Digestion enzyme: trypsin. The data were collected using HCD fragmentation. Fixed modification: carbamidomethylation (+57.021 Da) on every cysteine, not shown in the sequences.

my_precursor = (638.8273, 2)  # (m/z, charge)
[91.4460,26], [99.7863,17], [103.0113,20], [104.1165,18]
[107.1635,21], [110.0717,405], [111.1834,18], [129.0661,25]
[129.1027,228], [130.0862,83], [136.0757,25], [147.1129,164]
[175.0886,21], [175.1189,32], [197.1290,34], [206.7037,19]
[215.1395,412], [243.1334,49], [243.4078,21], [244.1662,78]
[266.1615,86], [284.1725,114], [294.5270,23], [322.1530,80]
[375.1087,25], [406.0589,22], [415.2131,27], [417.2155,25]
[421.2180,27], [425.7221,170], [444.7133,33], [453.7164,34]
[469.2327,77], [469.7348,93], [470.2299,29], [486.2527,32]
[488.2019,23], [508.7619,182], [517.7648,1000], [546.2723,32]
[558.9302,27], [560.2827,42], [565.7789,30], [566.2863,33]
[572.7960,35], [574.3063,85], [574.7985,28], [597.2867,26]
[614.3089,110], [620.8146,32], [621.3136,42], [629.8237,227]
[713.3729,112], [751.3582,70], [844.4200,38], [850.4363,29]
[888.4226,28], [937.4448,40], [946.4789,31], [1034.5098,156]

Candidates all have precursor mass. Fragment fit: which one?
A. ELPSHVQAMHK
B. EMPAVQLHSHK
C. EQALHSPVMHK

Best fit: A
The matched b and y ions number 13 for A, 4 for B and 5 for C.

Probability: 99%
Explained peaks:
147.1129,y1
284.1725,y2
415.2131,y3
486.2527,y4
614.3089,y5
713.3729,y6
850.4363,y7
425.7221,y7^2
469.2327,y8^2
517.7648,y9^2
574.3063,y10^2
243.1334,b2
565.7789,b10^2
129.1027,y1-18
130.0862,y1-17
266.1615,y2-18
597.2867,y5-17
508.7619,y9-18^2
546.2723,b5-18
215.1395,a2
629.8237,precursor-18^2
322.1530,internal PSH
421.2180,internal PSHV
110.0717,imm H